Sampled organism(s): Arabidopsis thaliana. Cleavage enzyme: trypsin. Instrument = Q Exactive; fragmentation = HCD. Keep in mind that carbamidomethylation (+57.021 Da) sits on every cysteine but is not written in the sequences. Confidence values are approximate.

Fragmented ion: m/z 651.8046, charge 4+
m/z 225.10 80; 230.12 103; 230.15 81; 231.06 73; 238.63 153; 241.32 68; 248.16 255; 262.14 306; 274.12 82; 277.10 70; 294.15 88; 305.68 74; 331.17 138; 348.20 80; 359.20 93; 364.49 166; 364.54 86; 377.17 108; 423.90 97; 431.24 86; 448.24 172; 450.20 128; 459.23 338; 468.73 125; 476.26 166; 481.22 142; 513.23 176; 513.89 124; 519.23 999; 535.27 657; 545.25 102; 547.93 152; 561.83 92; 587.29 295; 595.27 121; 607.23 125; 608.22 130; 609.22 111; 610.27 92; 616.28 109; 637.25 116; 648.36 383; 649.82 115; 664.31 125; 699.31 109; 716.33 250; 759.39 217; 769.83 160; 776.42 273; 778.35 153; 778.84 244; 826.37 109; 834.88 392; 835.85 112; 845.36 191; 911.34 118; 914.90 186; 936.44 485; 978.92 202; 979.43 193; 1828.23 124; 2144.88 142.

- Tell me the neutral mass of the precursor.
  Result 2603.189 Da; calc: (m/z − 1.00728) × 4.

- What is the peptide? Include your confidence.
    RSSQQEESKEHNDLCQLSAETK, 99%

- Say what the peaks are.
  230.12 → b(4)++
230.15 → y(2)-H2O
248.16 → y(2)
274.12 → int(LC)
294.15 → b(5)++
331.17 → b(3)
359.20 → y(3)-H2O
431.24 → a(4)
448.24 → y(4)
459.23 → b(4)
468.73 → y(8)++
519.23 → b(13)+++
535.27 → y(5)
587.29 → b(5)
595.27 → b(10)++
610.27 → b(15)+++
648.36 → y(6)
699.31 → b(6)-NH3
716.33 → b(6)
759.39 → y(7)-NH3
769.83 → b(13)-NH3++
776.42 → y(7)
778.35 → b(13)++
778.84 → b(13)++ isotope
826.37 → b(14)-NH3++
834.88 → b(14)++
845.36 → b(7)
914.90 → b(15)++
936.44 → y(8)
978.92 → b(16)++

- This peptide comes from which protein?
  Coilin (COIL, Q8RWK8), residues 233 to 254.

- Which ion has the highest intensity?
  The ion observed at m/z 519.23 is b(13)+++. It represents the first 13 residues (RSSQQEESKEHND), charge 3+.